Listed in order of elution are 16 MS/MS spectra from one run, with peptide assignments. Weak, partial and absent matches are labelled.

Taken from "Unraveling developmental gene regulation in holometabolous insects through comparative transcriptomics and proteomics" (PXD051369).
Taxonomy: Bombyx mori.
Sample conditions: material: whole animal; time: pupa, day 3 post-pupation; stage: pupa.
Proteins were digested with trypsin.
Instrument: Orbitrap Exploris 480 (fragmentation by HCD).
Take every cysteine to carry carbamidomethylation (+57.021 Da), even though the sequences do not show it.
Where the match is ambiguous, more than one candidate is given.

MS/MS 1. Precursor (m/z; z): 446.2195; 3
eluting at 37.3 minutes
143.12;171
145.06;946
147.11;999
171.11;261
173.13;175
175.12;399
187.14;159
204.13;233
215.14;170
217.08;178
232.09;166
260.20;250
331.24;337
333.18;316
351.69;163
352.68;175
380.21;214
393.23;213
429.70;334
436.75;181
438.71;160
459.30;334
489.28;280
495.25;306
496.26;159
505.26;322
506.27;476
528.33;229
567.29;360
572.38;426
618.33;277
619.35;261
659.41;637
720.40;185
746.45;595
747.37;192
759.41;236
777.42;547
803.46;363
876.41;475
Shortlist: {"M[Oxidation]SLIEEEGEKR": "99%"}
Modified residues: oxidation on M1 | Chemical formula: C54H93N15O22S | Monoisotopic mass: 1335.6340 Da | Precursor mass error: +2.0 ppm | Backbone bonds with an ion: 6 of 10 | Protein's organism: Bombyx mori
Marked peaks:
- 876.41: y(7)
- 175.12: y(1)
- 429.70: y(7)-H2O^2
- 495.25: y(8)^2
- 489.28: y(4)
- 618.33: y(5)
- 747.37: y(6)
- 438.71: y(7)^2

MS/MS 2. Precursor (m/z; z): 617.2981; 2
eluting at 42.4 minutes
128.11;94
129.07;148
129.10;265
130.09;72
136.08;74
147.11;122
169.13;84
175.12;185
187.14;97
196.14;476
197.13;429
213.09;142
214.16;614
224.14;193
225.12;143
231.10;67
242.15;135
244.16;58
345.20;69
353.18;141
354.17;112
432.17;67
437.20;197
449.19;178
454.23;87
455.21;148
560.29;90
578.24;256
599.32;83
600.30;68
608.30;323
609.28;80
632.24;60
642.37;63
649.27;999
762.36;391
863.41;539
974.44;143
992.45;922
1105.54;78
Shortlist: {"QIETIAENCR": "99%"}
Modified residues: only the fixed ones | Chemical formula: C49H84N16O19S | Monoisotopic mass: 1232.5819 Da | Precursor mass error: -0.2 ppm | Backbone bonds with an ion: 8 of 9
Marked peaks:
- 649.27: y(5)
- 992.45: y(8)
- 214.16: a(2)
- 863.41: y(7)
- 762.36: y(6)
- 608.30: prec-H2O^2
- 578.24: y(4)
- 224.14: b(2)-H2O
- 175.12: y(1)
- 449.19: y(3)
- 455.21: b(4)-NH3
- 974.44: y(8)-H2O
- 225.12: b(2)-NH3
- 213.09: int ET-H2O
- 353.18: b(3)-H2O
- 242.15: b(2)
- 354.17: b(3)-NH3
- 454.23: b(4)-H2O
- 1105.54: y(9)
- 231.10: int ET
- 432.17: y(3)-NH3
- 632.24: y(5)-NH3

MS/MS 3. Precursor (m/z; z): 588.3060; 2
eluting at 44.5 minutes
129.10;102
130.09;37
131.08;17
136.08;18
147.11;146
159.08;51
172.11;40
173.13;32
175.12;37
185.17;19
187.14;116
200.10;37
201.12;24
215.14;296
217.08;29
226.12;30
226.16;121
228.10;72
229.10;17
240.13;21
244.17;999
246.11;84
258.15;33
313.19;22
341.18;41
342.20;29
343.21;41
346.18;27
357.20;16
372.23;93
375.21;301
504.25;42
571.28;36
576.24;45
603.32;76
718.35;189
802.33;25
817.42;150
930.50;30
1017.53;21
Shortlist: {"TGSLVDVNQSR": "99%"}
Modified residues: none | Chemical formula: C47H82N16O19 | Monoisotopic mass: 1174.5942 Da | Precursor mass error: +2.7 ppm | Backbone bonds with an ion: 7 of 10 | Protein's organism: Bombyx mori
Marked peaks:
- 718.35: y(6)
- 817.42: y(7)
- 246.11: b(3)
- 603.32: y(5)
- 228.10: b(3)-H2O
- 159.08: b(2)
- 504.25: y(4)
- 341.18: b(4)-H2O
- 175.12: y(1)
- 258.15: int GSL
- 930.50: y(8)
- 1017.53: y(9)
- 240.13: int GSL-H2O
- 131.08: a(2)

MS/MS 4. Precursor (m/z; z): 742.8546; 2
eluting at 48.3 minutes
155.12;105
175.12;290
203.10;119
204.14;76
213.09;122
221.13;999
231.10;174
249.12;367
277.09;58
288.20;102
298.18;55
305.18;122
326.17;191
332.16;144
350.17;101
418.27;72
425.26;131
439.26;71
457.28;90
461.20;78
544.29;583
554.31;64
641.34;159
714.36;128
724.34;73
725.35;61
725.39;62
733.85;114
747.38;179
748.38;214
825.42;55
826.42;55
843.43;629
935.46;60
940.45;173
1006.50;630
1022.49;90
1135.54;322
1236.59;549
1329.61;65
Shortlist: {"TFTEYTTSEHIR": "99%"}
Modified residues: none | Chemical formula: C65H97N17O23 | Monoisotopic mass: 1483.6943 Da | Precursor mass error: +0.2 ppm | Backbone bonds with an ion: 9 of 11
Marked peaks:
- 221.13: a(2)
- 1006.50: y(8)
- 843.43: y(7)
- 1236.59: y(10)
- 249.12: b(2)
- 1135.54: y(9)
- 175.12: y(1)
- 231.10: int TE
- 641.34: y(5)
- 332.16: b(3)-H2O
- 425.26: y(3)
- 213.09: int TE-H2O
- 203.10: int TT
- 733.85: prec-H2O^2
- 288.20: y(2)
- 350.17: b(3)
- 461.20: b(4)-H2O
- 554.31: y(4)
- 725.35: y(6)-NH3
- 825.42: y(7)-H2O

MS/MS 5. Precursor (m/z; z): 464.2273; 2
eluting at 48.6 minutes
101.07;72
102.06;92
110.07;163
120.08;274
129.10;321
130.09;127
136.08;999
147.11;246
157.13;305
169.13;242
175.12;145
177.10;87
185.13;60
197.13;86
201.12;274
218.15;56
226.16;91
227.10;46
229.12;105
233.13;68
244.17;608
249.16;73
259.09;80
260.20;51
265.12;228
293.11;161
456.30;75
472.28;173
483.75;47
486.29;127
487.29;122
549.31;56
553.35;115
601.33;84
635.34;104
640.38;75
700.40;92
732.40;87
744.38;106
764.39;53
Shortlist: {"YEYLDPK": "99%"}
Modified residues: none | Chemical formula: C44H62N8O14 | Monoisotopic mass: 926.4385 Da | Precursor mass error: +1.6 ppm | Backbone bonds with an ion: 5 of 6 | Protein's organism: Bombyx mori
Marked peaks:
- 136.08: immonium Y
- 244.17: y(2)
- 129.10: y(1)-H2O
- 201.12: int LD-CO
- 147.11: y(1)
- 265.12: a(2)
- 472.28: y(4)
- 293.11: b(2)
- 130.09: y(1)-NH3
- 229.12: int LD
- 635.34: y(5)
- 102.06: immonium E
- 226.16: y(2)-H2O
- 764.39: y(6)

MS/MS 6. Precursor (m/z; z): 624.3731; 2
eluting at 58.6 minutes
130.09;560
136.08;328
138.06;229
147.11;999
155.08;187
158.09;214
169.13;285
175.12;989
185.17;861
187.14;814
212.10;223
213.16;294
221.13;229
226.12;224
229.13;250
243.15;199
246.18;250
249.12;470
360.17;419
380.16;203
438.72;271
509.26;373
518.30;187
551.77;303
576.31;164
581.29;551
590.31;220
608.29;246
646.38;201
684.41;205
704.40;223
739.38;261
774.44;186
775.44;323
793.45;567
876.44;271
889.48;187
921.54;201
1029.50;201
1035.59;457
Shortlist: {"VINKFEASLVK": "99%"}
Modified residues: none | Chemical formula: C58H98N14O16 | Monoisotopic mass: 1246.7285 Da | Precursor mass error: +2.5 ppm | Backbone bonds with an ion: 7 of 10 | Protein's organism: Bombyx mori
Marked peaks:
- 147.11: y(1)
- 185.17: a(2)
- 793.45: y(7)
- 130.09: y(1)-NH3
- 1035.59: y(9)
- 775.44: y(7)-H2O
- 213.16: b(2)
- 246.18: y(2)
- 921.54: y(8)
- 646.38: y(6)
- 518.30: y(9)^2
- 889.48: b(8)

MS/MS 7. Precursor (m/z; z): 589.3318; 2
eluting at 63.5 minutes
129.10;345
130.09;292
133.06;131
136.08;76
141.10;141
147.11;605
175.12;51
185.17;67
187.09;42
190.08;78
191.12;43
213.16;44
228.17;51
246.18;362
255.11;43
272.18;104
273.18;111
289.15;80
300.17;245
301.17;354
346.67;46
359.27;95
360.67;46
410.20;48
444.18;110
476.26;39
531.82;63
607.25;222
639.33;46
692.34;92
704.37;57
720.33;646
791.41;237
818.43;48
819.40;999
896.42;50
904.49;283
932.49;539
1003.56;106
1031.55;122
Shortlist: {"DRGDYIVIVK": "99%"}
Modified residues: none | Chemical formula: C53H88N14O16 | Monoisotopic mass: 1176.6503 Da | Precursor mass error: -1.0 ppm | Backbone bonds with an ion: 7 of 9
Marked peaks:
- 819.40: b(7)
- 720.33: b(6)
- 147.11: y(1)
- 932.49: b(8)
- 246.18: y(2)
- 129.10: y(1)-H2O
- 130.09: y(1)-NH3
- 904.49: a(8)
- 791.41: a(7)
- 607.25: b(5)
- 1031.55: b(9)
- 444.18: b(4)
- 1003.56: a(9)
- 359.27: y(3)
- 692.34: a(6)
- 136.08: immonium Y
- 185.17: int IV-CO
- 531.82: y(9)^2
- 228.17: y(2)-H2O
- 410.20: b(7)^2
- 360.67: b(6)^2
- 213.16: int IV
- 255.11: b(2)-NH3

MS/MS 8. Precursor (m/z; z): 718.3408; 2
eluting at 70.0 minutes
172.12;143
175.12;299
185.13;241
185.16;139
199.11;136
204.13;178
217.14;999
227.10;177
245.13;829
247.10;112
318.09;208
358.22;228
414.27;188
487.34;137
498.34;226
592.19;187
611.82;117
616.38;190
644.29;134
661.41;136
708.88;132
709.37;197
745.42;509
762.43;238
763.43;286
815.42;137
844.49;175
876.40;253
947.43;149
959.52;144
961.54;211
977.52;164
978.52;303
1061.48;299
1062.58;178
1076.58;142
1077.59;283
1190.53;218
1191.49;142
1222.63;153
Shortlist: {"[Gln->pyro-Glu]-QYSDDVEEALRK": "90%"}
Modified residues: cyclisation to pyroglutamate on the N-terminus | Chemical formula: C61H94N16O24 | Monoisotopic mass: 1434.6627 Da | Precursor mass error: +3.0 ppm | Backbone bonds with an ion: 5 of 11
Marked peaks:
- 745.42: y(6)
- 616.38: y(5)
- 592.19: b(5)
- 844.49: y(7)
- 959.52: y(8)
- 487.34: y(4)

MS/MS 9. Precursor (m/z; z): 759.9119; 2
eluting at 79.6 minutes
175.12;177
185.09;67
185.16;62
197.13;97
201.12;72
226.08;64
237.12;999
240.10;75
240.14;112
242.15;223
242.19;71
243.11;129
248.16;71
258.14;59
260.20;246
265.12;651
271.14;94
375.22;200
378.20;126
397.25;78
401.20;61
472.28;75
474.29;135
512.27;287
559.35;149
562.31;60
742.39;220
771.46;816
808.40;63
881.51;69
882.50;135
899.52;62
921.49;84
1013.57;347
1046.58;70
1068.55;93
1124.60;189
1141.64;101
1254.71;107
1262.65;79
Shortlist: {"TYLQNQPSLVDIK": "99%"}
Modified residues: none | Chemical formula: C68H111N17O22 | Monoisotopic mass: 1517.8090 Da | Precursor mass error: +0.2 ppm | Backbone bonds with an ion: 8 of 12 | Protein's organism: Bombyx mori
Marked peaks:
- 237.12: a(2)
- 771.46: y(7)
- 265.12: b(2)
- 1013.57: y(9)
- 512.27: int PSLVD
- 260.20: y(2)
- 242.15: int LQ
- 375.22: y(3)
- 1124.60: y(10)-NH3
- 474.29: y(4)
- 882.50: y(8)-NH3
- 243.11: int QN
- 378.20: b(3)
- 1254.71: y(11)
- 397.25: int PSLV
- 201.12: int SL
- 242.19: y(2)-H2O
- 881.51: y(8)-H2O
- 185.09: int PS
- 899.52: y(8)
- 562.31: y(10)-H2O^2

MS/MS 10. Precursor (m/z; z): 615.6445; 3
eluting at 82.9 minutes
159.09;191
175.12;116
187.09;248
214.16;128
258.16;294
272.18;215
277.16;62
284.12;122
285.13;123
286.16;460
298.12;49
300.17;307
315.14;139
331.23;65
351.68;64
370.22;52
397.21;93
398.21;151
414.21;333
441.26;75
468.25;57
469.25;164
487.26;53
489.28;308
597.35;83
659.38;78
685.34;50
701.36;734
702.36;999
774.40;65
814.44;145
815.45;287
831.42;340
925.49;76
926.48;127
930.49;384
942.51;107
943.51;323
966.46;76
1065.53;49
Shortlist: {"GEFGIYLVSDGGSKPYR": "60%"}
Marked peaks:
- 175.12: y(1)
- 966.46: y(9)
- 1065.53: y(10)

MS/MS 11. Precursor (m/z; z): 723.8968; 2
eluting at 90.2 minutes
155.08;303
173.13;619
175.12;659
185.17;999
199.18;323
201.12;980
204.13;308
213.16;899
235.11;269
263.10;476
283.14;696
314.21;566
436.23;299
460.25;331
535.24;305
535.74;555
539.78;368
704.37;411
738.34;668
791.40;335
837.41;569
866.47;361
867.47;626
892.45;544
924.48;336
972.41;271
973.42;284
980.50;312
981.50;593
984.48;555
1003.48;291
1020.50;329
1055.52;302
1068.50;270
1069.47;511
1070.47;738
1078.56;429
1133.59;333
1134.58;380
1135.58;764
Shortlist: {"SLLLQTSPELSMK": "99%"}
Modified residues: none | Chemical formula: C63H111N15O21S | Monoisotopic mass: 1445.7800 Da | Precursor mass error: -0.6 ppm | Backbone bonds with an ion: 6 of 12 | Protein's organism: Bombyx mori
Marked peaks:
- 201.12: b(2)
- 173.13: a(2)
- 314.21: b(3)
- 892.45: y(8)
- 704.37: y(6)
- 791.40: y(7)
- 1133.59: y(10)
- 1020.50: y(9)
- 1003.48: y(9)-NH3

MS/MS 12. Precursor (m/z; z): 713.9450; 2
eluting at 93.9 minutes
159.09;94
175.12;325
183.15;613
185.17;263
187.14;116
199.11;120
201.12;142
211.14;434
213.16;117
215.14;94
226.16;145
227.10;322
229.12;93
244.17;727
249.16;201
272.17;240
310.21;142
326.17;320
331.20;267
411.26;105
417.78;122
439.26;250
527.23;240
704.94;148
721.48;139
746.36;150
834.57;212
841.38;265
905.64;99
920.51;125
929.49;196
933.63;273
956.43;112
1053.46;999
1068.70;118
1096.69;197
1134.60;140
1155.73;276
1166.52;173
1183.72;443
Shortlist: {"RPLILQLVYSPK": "90%"}
Modified residues: none | Chemical formula: C68H115N17O16 | Monoisotopic mass: 1425.8708 Da | Precursor mass error: +3.3 ppm | Backbone bonds with an ion: 5 of 11
Marked peaks:
- 244.17: y(2)
- 1183.72: b(10)
- 1155.73: y(10)-H2O
- 933.63: b(8)
- 331.20: y(3)
- 834.57: b(7)
- 1096.69: b(9)
- 704.94: prec-H2O^2
- 226.16: y(2)-H2O
- 721.48: b(6)
- 417.78: b(7)^2
- 1068.70: a(9)

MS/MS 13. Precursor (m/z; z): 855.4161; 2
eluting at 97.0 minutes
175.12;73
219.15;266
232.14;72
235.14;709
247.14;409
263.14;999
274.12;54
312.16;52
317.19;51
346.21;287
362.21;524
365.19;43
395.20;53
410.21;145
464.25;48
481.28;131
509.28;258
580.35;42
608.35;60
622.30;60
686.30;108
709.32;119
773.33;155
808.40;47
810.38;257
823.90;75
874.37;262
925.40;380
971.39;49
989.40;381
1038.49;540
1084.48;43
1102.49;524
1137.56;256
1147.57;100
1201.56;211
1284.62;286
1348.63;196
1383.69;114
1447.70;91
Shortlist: {"YVVFVLDTSGSM[Oxidation]YGR": "99%"}
Modified residues: oxidation on M12 | Chemical formula: C77H116N18O24S | Monoisotopic mass: 1708.8131 Da | Precursor mass error: +2.7 ppm | Backbone bonds with an ion: 11 of 14
Marked peaks:
- 263.14: b(2)
- 235.14: a(2)
- 1038.49: y(10)-CH4SO
- 362.21: b(3)
- 1102.49: y(10)
- 247.14: int VF
- 989.40: y(9)
- 925.40: y(9)-CH4SO
- 346.21: int VVF
- 1284.62: y(12)-CH4SO
- 219.15: int VF-CO
- 874.37: y(8)
- 509.28: b(4)
- 810.38: y(8)-CH4SO
- 1137.56: y(11)-CH4SO
- 1201.56: y(11)
- 1348.63: y(12)
- 773.33: y(7)
- 481.28: a(4)
- 709.32: y(7)-CH4SO
- 1383.69: y(13)-CH4SO
- 686.30: y(6)
- 1447.70: y(13)
- 175.12: y(1)
- 232.14: y(2)
- 608.35: b(5)
- 622.30: y(6)-CH4SO
- 395.20: y(3)
- 971.39: y(9)-H2O
- 1084.48: y(10)-H2O

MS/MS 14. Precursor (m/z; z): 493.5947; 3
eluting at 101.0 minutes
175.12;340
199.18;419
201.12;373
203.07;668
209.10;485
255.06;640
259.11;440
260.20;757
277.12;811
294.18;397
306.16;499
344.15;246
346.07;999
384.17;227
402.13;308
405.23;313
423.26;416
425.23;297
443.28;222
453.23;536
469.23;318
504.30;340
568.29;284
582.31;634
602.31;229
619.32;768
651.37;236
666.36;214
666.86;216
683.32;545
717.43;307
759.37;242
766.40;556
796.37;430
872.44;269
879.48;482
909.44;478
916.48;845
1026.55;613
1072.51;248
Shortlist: {"FPAHFLDDLYLK": "99%"}
Modified residues: none | Chemical formula: C73H103N15O18 | Monoisotopic mass: 1477.7606 Da | Precursor mass error: +1.2 ppm | Backbone bonds with an ion: 8 of 11
Marked peaks:
- 260.20: y(2)
- 582.31: y(9)^2
- 1026.55: y(8)
- 766.40: y(6)
- 453.23: b(4)
- 306.16: int PAH
- 879.48: y(7)
- 423.26: y(3)
- 425.23: a(4)
- 344.15: int LDD
- 651.37: y(5)
- 666.86: y(11)^2 iso1
- 666.36: y(11)^2

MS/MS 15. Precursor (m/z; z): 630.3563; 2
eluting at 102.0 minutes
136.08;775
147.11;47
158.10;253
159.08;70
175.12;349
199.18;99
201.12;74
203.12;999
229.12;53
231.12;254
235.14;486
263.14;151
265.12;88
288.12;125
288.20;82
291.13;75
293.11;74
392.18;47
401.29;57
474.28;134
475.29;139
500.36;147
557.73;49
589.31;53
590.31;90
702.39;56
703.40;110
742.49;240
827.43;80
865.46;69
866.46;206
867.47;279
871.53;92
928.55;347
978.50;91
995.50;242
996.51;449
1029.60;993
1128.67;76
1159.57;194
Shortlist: {"MVTGELEVLLR": "99%"}
Modified residues: none | Chemical formula: C55H98N14O17S | Monoisotopic mass: 1258.6955 Da | Precursor mass error: +2.0 ppm | Backbone bonds with an ion: 9 of 10 | Protein's organism: Bombyx mori
Marked peaks:
- 203.12: a(2)
- 1029.60: y(9)
- 175.12: y(1)
- 928.55: y(8)
- 231.12: b(2)
- 742.49: y(6)
- 500.36: y(4)
- 288.12: int TGE
- 871.53: y(7)
- 288.20: y(2)
- 1128.67: y(10)
- 201.12: int VT
- 159.08: int TG
- 401.29: y(3)
- 229.12: int EV
Probable co-eluting peptide: VYEYLDWIR (2+, m/z 628.82): b(2) 263.14, b(3) 392.18, y(3) 474.28, y(4) 589.31, y(5) 702.39, y(6) 865.46

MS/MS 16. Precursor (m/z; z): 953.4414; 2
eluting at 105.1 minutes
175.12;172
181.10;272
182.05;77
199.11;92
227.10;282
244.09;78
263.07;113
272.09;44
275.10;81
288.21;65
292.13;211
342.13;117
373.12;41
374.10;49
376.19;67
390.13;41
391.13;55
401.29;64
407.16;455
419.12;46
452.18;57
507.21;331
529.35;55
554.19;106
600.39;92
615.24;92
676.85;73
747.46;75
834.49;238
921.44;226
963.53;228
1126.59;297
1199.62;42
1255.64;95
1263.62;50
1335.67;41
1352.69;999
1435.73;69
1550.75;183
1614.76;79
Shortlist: {"YQDM[Oxidation]PEYESFAQLLR": "99%"}
Modified residues: oxidation on M4 | Chemical formula: C85H124N20O28S | Monoisotopic mass: 1904.8615 Da | Precursor mass error: +3.6 ppm | Backbone bonds with an ion: 13 of 14
Marked peaks:
- 1352.69: y(11)
- 407.16: b(3)
- 1126.59: y(9)
- 227.10: int PE
- 834.49: y(7)
- 963.53: y(8)
- 921.44: prec-CH4SO^2
- 292.13: b(2)
- 1550.75: y(13)-CH4SO
- 175.12: y(1)
- 263.07: int DM[Oxidation]
- 554.19: b(4)
- 1255.64: y(10)
- 600.39: y(5)
- 199.11: int PE-CO
- 275.10: b(2)-NH3
- 1614.76: y(13)
- 244.09: int QD
- 747.46: y(6)
- 676.85: y(11)^2
- 1435.73: y(12)-CH4SO
- 288.21: y(2)
- 401.29: y(3)
- 391.13: int QDM[Oxidation]
- 529.35: y(4)
- 390.13: b(3)-NH3
- 1335.67: y(11)-NH3